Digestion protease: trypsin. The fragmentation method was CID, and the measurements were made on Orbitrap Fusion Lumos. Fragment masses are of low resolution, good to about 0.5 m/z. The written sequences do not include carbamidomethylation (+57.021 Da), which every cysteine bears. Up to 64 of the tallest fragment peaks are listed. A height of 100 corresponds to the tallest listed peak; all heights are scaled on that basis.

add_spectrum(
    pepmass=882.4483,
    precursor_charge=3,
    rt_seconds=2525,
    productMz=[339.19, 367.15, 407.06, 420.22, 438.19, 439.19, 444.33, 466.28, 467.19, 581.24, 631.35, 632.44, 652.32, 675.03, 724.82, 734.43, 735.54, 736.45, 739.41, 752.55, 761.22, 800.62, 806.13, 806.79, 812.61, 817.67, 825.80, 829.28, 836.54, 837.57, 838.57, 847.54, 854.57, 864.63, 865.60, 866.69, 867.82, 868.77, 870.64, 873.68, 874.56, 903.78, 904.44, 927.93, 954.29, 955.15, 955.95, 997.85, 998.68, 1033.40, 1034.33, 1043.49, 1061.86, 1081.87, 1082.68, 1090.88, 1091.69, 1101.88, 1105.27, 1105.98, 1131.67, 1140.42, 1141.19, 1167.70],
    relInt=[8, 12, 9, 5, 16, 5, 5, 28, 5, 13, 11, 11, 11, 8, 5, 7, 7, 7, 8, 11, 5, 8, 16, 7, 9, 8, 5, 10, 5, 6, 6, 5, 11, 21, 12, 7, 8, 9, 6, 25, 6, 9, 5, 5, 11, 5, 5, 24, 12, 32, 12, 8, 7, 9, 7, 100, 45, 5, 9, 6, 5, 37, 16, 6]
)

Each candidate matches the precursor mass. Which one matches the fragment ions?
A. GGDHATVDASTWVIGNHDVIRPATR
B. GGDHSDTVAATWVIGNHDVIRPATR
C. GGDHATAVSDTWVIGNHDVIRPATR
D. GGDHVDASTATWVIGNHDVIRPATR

D

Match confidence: very strong, 99%
Peaks accounted for:
- b4+, 367.15
- y7++, 407.06
- a5+, 438.19
- y4+, 444.33
- b5+, 466.28
- b5+ isotope, 467.19
- b6+, 581.24
- b7+, 652.32
- y12++, 675.03
- b15++, 734.43
- b8+, 739.41
- y22+++, 806.13
- y7+, 812.61
- y14++, 817.67
- y16++, 903.78
- y17++, 954.29
- y18++, 997.85
- y19++, 1033.40
- y20++, 1090.88
- y21++, 1140.42